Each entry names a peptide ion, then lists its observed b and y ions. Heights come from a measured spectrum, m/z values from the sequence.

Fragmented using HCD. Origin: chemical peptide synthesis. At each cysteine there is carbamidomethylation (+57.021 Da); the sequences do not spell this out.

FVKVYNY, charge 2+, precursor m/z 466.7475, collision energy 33
182.081 100 y1
247.144 46 b2
296.124 22 y2
375.239 19 b3
459.187 15 y3
474.307 62 b4
558.256 3 y4
637.371 24 b5
686.351 66 y5
751.414 10 b6
785.419 15 y6

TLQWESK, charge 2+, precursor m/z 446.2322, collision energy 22
147.113 2 y1
215.139 41 b2
234.145 9 y2
339.166 9 y5++
343.198 6 b3
363.187 4 y3
395.708 8 y6++
529.277 1 b4
549.267 26 y4
658.320 1 b5
677.325 100 y5
790.409 6 y6

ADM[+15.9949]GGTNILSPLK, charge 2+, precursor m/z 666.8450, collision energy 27
147.113 15 y1
187.071 6 b2
260.197 5 y2
334.107 26 b3
357.250 92 y3
391.128 8 b4
444.282 95 y4
448.150 6 b5
549.197 4 b6
557.366 46 y5
573.813 72 y11++
631.326 16 y12++
663.240 5 b7
670.450 15 y6
776.324 16 b8
784.493 26 y7
885.540 22 y8
889.408 11 b9
942.562 32 y9
976.440 8 b10
999.583 100 y10
1146.619 7 y11
1186.577 2 b12

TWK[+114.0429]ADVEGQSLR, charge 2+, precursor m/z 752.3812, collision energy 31
175.119 4 y1
288.134 15 b2
288.203 2 y2
375.235 4 y3
530.272 33 b3
560.315 17 y5
601.309 5 b4
608.818 38 y10++
689.358 21 y6
701.857 10 y11++
716.336 3 b5
788.426 23 y7
815.405 3 b6
903.453 47 y8
944.447 2 b7
974.490 100 y9
1216.628 41 y10

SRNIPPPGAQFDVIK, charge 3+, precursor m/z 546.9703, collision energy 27
147.113 4 y1
236.137 4 b4++
260.197 3 y2
284.664 100 b5++
333.190 51 b6++
358.183 7 b3
375.213 1 y6++
381.716 8 b7++
410.227 8 b8++
410.732 4 y7++
445.746 5 b9++
471.267 98 b4
474.292 3 y4
487.769 9 y9++
509.775 2 b10++
536.295 20 y10++
568.320 14 b5
584.822 29 y11++
621.361 11 y5
665.373 4 b6
749.419 11 y6
819.447 7 b8
820.456 9 y7
877.478 32 y8
890.484 4 b9
974.531 87 y9
1071.583 21 y10

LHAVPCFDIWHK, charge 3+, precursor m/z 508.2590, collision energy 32
147.113 14 y1
251.150 62 b2
259.658 5 b5++
284.172 54 y2
292.171 5 y4++
322.187 69 b3
349.685 4 y5++
421.256 100 b4
423.219 5 y6++
470.251 41 y3
503.234 5 y7++
518.309 14 b5
551.761 68 y8++
583.335 32 y4
678.339 24 b6
698.362 58 y5
845.430 41 y6
940.435 10 b8
1005.461 16 y7
1102.514 17 y8

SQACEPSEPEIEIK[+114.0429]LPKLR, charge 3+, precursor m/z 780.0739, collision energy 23
175.119 3 y1
216.098 25 b2
287.135 14 b3
447.166 5 b4
513.351 4 y4
555.853 1 y8++
576.208 11 b5
626.435 2 y5
725.443 10 y11++
789.964 2 y12++
833.480 3 y13++
868.573 2 y6
882.007 100 y14++
889.336 1 b8
946.528 23 y15++
1026.543 32 y16++
1062.062 50 y17++
1110.699 2 y8
1449.879 3 y11

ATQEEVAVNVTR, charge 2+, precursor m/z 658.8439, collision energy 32
173.092 9 b2
175.119 11 y1
276.167 11 y2
301.151 6 b3
375.235 7 y3
430.193 11 b4
489.278 38 y4
559.236 8 b5
588.346 38 y5
659.383 100 y6
729.341 1 b7
758.452 64 y7
887.495 60 y8
1016.537 65 y9
1144.596 13 y10

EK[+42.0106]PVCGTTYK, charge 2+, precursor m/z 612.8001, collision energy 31
147.113 8 y1
300.155 19 b2
310.176 3 y2
411.224 4 y3
463.226 22 y8++
512.271 3 y4
548.279 4 y9++
569.293 10 y5
729.324 25 y6
828.392 7 y7
925.445 100 y8

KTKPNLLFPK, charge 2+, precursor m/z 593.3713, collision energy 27
147.113 23 y1
230.150 31 b2
244.166 100 y2
358.245 15 b3
391.234 23 y3
478.800 31 y8++
529.324 23 y9++
795.509 15 b7
828.498 85 y7
942.577 77 b8
956.593 23 y8
1057.641 38 y9

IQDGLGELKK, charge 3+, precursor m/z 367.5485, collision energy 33
147.113 38 y1
194.650 3 y3++
242.150 12 b2
275.208 50 y2
287.682 8 y5++
344.224 8 y6++
357.177 11 b3
372.734 9 y7++
388.292 35 y3
414.198 10 b4
430.248 4 y8++
517.334 10 y4
574.356 100 y5
687.440 8 y6
744.461 16 y7
859.488 7 y8

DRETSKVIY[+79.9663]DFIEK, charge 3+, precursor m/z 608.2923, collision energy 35
147.113 71 y1
276.155 35 y2
408.714 42 b7++
465.256 11 b8++
536.308 30 y4
586.771 11 b9++
589.258 62 b5
644.284 74 b10++
651.335 10 y5
717.353 100 b6
717.819 13 b11++
816.421 28 b7
894.365 57 y6
1007.449 63 y7

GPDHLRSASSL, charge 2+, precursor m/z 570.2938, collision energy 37
110.071 31 Imm-H
132.102 37 y1
155.081 27 b2
219.134 50 y2
270.108 22 b3
306.166 5 y3
338.680 13 b6++
382.196 16 b7++
407.167 18 b4
417.714 43 b8++
435.743 40 y8++
461.230 55 b9++
464.235 4 y5
493.257 6 y9++
504.746 28 b10++
520.251 15 b5
541.783 21 y10++
620.336 69 y6
676.353 13 b6
733.420 100 y7
763.385 7 b7
834.422 17 b8
870.479 82 y8
921.454 22 b9
985.506 71 y9
1008.486 12 b10

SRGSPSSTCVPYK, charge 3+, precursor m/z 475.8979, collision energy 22
147.113 15 y1
194.601 2 b4++
243.127 62 b5++
253.652 3 y4++
286.643 79 b6++
310.176 7 y2
330.159 17 b7++
333.668 16 y5++
380.683 11 b8++
384.191 38 y6++
388.194 53 b4
407.229 88 y3
427.707 19 y7++
506.297 36 y4
510.232 5 b10++
519.750 8 y9++
558.759 3 b11++
572.279 72 b6
659.311 34 b7
666.328 100 y5
760.358 6 b8
767.376 55 y6
854.408 66 y7
920.389 7 b9
941.440 9 y8
1019.457 3 b10